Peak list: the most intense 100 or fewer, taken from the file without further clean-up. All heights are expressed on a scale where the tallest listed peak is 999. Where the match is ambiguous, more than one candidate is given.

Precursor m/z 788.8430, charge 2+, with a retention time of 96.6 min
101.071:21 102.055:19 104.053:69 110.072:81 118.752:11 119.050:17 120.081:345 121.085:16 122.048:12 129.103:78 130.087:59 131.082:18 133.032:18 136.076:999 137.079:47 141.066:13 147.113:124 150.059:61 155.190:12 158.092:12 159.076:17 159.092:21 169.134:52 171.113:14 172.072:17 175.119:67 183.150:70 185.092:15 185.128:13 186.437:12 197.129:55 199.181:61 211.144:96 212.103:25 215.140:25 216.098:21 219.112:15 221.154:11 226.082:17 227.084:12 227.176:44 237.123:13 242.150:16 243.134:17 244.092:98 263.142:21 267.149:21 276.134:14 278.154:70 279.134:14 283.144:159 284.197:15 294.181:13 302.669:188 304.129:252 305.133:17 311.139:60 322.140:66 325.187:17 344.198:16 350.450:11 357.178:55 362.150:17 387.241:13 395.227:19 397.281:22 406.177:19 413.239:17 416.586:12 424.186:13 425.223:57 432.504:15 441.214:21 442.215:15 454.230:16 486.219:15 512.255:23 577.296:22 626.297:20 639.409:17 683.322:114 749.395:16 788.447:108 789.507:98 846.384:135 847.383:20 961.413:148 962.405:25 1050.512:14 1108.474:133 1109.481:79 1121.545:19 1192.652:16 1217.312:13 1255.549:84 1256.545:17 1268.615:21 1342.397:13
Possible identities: {"GTYFFDYGNSFMK": "secure"}
Mods: none
Formula: C75H97N15O21S
Calculated mass: 1575.6704 Da
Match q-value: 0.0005
Order not fixed by the main ion series: G1-T2
Peak assignments:
- 147.113: y1 +K
- 278.154: y2 +M
- 425.223: y3 +F
- 512.255: y4 +S
- 626.297: y5 +N
- 683.322: y6 +G
- 846.384: y7 +Y
- 961.413: y8 +D
- 1108.474: y9 +F
- 1255.549: y10 +F
- 159.076: b2 +GT
- 322.140: b3 +Y
- 129.103: y1-H2O
- 130.087: y1-NH3
- 141.066: b2-H2O
- 304.129: b3-H2O
- 131.082: a2
- 172.072: internal GN
- 283.144: internal YF-CO
- 311.139: internal YF
- 104.053: immonium M
- 120.081: immonium F
- 136.076: immonium Y
- 121.085: immonium F M+1
- 137.079: immonium Y M+1
- 305.133: b3-H2O M+1
- 847.383: y7 M+1
- 1109.481: y9 M+1
- 1256.545: y10 M+1

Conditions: Experimental condition: organism: mouse gut metagenome; material: faeces. Proteolysis was carried out with trypsin. Spectra were recorded on Q Exactive HF using HCD fragmentation.